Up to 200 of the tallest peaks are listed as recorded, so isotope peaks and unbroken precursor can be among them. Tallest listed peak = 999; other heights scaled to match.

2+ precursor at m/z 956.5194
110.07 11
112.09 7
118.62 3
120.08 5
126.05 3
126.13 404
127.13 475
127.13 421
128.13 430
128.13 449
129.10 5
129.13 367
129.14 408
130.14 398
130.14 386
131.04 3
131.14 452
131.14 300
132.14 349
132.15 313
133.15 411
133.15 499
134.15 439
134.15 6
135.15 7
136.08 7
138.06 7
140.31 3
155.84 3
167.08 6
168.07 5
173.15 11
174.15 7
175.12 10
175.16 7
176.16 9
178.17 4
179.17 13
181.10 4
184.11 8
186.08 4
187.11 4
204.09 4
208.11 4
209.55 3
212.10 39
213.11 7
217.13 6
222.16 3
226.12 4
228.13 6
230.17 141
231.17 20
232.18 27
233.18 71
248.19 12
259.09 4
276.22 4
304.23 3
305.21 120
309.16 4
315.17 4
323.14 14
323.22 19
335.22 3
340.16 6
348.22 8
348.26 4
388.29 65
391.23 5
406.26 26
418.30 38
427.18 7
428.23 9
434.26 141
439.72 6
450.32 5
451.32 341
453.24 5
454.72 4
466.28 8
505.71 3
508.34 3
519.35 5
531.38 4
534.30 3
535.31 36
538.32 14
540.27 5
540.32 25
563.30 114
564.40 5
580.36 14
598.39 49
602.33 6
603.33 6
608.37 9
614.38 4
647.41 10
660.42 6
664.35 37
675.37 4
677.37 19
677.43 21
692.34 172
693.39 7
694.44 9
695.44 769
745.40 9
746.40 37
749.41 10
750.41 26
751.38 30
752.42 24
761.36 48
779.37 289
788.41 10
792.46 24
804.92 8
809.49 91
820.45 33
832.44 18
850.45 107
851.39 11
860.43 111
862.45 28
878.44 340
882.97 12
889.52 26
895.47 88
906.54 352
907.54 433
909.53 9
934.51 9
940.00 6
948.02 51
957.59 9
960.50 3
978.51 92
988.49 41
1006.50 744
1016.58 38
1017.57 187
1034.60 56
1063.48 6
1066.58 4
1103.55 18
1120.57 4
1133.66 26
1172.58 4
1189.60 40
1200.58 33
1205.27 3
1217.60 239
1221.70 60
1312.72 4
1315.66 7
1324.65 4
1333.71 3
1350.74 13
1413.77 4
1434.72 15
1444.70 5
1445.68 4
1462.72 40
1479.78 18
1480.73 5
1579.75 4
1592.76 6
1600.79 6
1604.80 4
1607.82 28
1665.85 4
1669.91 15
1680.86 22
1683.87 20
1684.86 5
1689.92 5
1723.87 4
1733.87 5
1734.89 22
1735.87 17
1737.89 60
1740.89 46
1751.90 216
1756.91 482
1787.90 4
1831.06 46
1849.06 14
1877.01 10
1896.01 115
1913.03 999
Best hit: [TMTpro]-EEESVQPNPFK[TMTpro] 0.99
Theoretical neutral mass: 1911.0235 Da
Precursor error: +0.4 ppm
Cleavages seen: 10 of 10
Measured neutral mass: 1911.024 Da
Residues the ladder does not order: none
Labelled peaks: imm F at 120.08; reporter ion at 126.13; reporter ion at 127.13; reporter ion at 127.13; reporter ion at 128.13; reporter ion at 128.13; reporter ion at 129.13; reporter ion at 129.14; reporter ion at 130.14; reporter ion at 130.14; reporter ion at 131.14; reporter ion at 131.14; reporter ion at 132.14; reporter ion at 132.15; reporter ion at 133.15; reporter ion at 133.15; reporter ion at 134.15; reporter ion at 134.15; reporter ion at 135.15; int(PN-CO) at 184.11; int(SV) at 187.11; int(PN) at 212.10; int(PN) M+1 at 213.11; int(QP) at 226.12; int(VQ) at 228.13; int(EE) at 259.09; whole tag at 305.21; int(PNP) at 309.16; int(SVQ) at 315.17; int(QPN) at 340.16; a1 at 406.26; b1 at 434.26; y1 at 451.32; a2 at 535.31; b2 at 563.30; y2 at 598.39; a3 at 664.35; y9²⁺ at 675.37; y3-H2O at 677.43; b3 at 692.34; y3 at 695.44; a4 at 751.38; b4-H2O at 761.36; b4 at 779.37; y4-NH3 at 792.46; y4 at 809.49; a5 at 850.45; b5-H2O at 860.43; b5 at 878.44; y5-NH3 at 889.52; y5 at 906.54; a6 at 978.51; b6-H2O at 988.49; b6 at 1006.50; y6-NH3 at 1017.57; y6 at 1034.60; b7 at 1103.55; y7 at 1133.66; a8 at 1189.60; b8-NH3 at 1200.58; b8 at 1217.60

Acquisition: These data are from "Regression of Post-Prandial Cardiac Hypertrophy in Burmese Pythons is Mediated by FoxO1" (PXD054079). The sample material stems from Python bivittatus. Experimental condition: material: heart ventricle tissue; mixed: pooled feeding timepoints (TMT multiplex). The proteins underwent trypsin digestion. Measured on Q Exactive HF-X. Note that fragments of known charge are reported as if singly charged.